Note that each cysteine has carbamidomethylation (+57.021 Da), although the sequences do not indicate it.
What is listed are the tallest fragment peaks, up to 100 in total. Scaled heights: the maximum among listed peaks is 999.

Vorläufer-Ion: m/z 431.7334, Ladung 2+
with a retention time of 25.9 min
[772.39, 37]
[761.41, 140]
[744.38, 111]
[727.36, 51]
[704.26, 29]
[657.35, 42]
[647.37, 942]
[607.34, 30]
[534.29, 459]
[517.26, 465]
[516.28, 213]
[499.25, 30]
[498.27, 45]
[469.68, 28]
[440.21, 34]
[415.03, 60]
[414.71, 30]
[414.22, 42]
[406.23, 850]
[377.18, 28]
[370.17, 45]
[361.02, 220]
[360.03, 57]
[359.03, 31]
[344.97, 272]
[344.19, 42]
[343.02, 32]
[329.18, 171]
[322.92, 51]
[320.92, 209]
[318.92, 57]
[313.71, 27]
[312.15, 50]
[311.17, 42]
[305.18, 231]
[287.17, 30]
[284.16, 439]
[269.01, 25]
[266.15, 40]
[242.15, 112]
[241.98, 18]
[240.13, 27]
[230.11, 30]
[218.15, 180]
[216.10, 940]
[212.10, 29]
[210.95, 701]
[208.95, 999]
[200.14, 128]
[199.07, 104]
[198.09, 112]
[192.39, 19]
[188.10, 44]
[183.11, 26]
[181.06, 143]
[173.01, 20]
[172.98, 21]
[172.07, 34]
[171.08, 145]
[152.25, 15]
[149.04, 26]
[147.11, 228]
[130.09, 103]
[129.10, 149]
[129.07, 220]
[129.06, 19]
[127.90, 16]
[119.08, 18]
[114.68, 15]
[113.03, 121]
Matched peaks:
  147.11 y1
  218.15 y2
  305.18 y3
  406.23 y4
  534.29 y5
  647.37 y6
  761.41 y7
  216.10 b2
  329.18 b3
  129.10 y1-H2O
  130.09 y1-NH3
  200.14 y2-H2O
  287.17 y3-H2O
  516.28 y5-H2O
  517.26 y5-NH3
  744.38 y7-NH3
  198.09 b2-H2O
  199.07 b2-NH3
  311.17 b3-H2O
  312.15 b3-NH3
  440.21 b4-NH3
  188.10 a2
  212.10 internal QT-H2O
  230.11 internal QT
  242.15 internal IQ
Sequence: TNIQTSAK (99%)
Chemical formula: C35H63N11O14
Error: -3.9 ppm
Intensity explained: 56%
Source protein: Peptidyl-prolyl cis-trans isomerase FKBP3 (FKBP3, Q00688)
Species: Homo sapiens
Measured neutral mass: 861.452 Da
Order not shown by the fragments: none

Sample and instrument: Derived from Homo sapiens. Dissociation method: HCD.